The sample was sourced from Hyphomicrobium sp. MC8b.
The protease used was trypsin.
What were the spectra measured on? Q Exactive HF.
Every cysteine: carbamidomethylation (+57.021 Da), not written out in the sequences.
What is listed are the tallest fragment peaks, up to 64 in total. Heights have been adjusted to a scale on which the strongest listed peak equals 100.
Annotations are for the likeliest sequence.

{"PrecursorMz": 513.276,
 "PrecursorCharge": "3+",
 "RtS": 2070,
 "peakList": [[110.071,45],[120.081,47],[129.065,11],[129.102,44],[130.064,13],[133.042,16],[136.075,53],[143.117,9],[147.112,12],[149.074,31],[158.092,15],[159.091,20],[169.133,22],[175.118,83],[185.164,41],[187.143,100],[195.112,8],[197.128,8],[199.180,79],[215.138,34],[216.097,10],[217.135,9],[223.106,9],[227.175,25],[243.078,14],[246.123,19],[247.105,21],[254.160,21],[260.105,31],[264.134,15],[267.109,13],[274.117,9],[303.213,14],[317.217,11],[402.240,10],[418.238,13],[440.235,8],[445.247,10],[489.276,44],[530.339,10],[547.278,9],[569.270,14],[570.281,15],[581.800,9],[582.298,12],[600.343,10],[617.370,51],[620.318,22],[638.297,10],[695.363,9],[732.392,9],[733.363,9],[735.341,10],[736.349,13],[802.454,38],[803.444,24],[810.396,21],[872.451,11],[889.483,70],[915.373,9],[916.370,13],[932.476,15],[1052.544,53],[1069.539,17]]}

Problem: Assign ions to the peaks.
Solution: 175.118 y1, 303.213 y2, 530.339 y4, 617.370 y5, 802.454 y7, 889.483 y8, 445.247 y8^2, 1052.544 y9, 227.175 b2, 158.092 y1-17, 600.343 y5-17, 872.451 y8-17, 581.800 y10-18^2, 582.298 y10-17^2, 199.180 a2, 136.075 immonium Y

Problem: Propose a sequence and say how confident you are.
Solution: LLMQYSGQSNLKR
Probability: 99%
Likely co-fragmented peptide: RPWECADMSQVR [z=3] - 254.160 b2, 489.276 y4, 620.318 y5, 735.341 y6, 915.373 b7